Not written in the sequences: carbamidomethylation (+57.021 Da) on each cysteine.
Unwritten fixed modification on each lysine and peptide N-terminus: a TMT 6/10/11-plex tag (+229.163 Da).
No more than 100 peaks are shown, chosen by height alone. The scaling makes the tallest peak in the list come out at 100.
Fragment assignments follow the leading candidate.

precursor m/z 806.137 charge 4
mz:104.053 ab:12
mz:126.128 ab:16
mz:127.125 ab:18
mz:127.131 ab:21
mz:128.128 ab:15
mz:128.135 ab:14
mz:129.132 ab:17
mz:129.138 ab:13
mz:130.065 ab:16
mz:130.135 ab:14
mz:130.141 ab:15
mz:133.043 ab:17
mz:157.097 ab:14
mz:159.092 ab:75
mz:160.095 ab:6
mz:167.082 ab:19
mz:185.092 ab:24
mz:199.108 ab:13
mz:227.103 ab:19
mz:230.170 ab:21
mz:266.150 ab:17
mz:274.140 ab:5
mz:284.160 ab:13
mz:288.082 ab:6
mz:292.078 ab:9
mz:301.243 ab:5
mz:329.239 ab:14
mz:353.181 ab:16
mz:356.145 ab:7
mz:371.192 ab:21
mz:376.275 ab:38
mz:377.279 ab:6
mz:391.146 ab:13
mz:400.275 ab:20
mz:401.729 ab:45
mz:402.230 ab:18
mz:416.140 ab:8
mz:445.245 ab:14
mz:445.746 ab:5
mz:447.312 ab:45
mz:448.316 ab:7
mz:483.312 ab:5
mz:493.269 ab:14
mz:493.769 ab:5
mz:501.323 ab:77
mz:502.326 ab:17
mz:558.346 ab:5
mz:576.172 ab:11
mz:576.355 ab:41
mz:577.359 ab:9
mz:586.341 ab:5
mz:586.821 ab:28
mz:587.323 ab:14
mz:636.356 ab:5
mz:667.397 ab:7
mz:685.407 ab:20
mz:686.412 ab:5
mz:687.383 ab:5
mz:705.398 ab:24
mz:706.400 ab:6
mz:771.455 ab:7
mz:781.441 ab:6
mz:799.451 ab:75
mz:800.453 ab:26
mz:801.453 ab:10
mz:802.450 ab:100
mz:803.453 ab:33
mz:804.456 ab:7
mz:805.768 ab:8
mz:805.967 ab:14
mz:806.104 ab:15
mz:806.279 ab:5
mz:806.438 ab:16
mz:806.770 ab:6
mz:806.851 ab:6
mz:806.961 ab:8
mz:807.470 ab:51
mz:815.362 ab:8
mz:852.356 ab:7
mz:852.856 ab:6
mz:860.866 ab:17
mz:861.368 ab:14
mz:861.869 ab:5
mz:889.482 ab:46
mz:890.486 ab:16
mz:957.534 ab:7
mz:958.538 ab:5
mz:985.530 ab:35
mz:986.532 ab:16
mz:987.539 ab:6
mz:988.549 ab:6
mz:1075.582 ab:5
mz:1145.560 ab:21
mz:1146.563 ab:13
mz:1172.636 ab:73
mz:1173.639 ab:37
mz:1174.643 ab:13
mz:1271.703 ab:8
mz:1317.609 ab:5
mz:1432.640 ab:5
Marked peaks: y1+ 376.275, y2+ 447.312, y3+ 576.355, y4+ 705.398, y5+ 802.450, y5++ 401.729, y6+ 889.482, y6++ 445.245, y8+ 1075.582, y9+ 1172.636, y9++ 586.821, y10+ 1271.703, y10++ 636.356, b1+ 329.239, b2+ 400.275, b3+ 501.323, b5+ 685.407, b6+ 799.451, b7+ 985.530, b8+ 1145.560, b10+ 1317.609, b11+ 1432.640, y3-H2O+ 558.346, y4-H2O+ 687.383, b3-H2O+ 483.312, b5-H2O+ 667.397, b6-H2O+ 781.441, a1+ 301.243, a6+ 771.455, a7+ 957.534, int(PS-CO) 157.097, int(PS-H2O) 167.082, int(PS) 185.092, int(TP) 199.108, int(PE) 227.103, int(VPS-H2O) 266.150, int(SVS) 274.140, int(VPS) 284.160, int(N(deam)GD) 288.082, int(CM) 292.078, int(PEE) 356.145, int(PSVS) 371.192, int(CMV) 391.146, int(N(deam)GDQ) 416.140, imm. M 104.053, imm. C(cam) 133.043, imm. W 159.092, cleaved tag 230.170, tag reporter 126.128, tag reporter 127.125, tag reporter 127.131, tag reporter 128.128, tag reporter 128.135, tag reporter 129.132, tag reporter 129.138, tag reporter 130.135, tag reporter 130.141, imm. W iso1 160.095, y1+ iso1 377.279, y5++ iso1 402.230, y6++ iso1 445.746, y2+ iso1 448.316, b3+ iso1 502.326, y3+ iso1 577.359, y9++ iso1 587.323, b5+ iso1 686.412, y4+ iso1 706.400, b6+ iso1 800.453, b6+ iso2 801.453, y5+ iso1 803.453, y5+ iso2 804.456, y6+ iso1 890.486, a7+ iso1 958.538, b7+ iso1 986.532, b7+ iso2 987.539, b7+ iso3 988.549, b8+ iso1 1146.563, y9+ iso1 1173.639, y9+ iso2 1174.643
Putative peptide: VATPSNWCN(deam)GDQCMVVPSVSPEEAK
Match confidence: 98%
Close rivals: none found
Modified residues: deamidation on N9
Molecular formula: C131[13C]8H219N33[15N]2O46S3
Theoretical neutral mass: 3220.5245 Da
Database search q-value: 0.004

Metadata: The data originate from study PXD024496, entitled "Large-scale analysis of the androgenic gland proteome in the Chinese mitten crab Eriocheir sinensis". The sample was sourced from Eriocheir sinensis. Sample conditions: material: androgenic gland. Protein digestion was performed with trypsin. The fragmentation method was HCD, and the measurements were made on Q Exactive HF.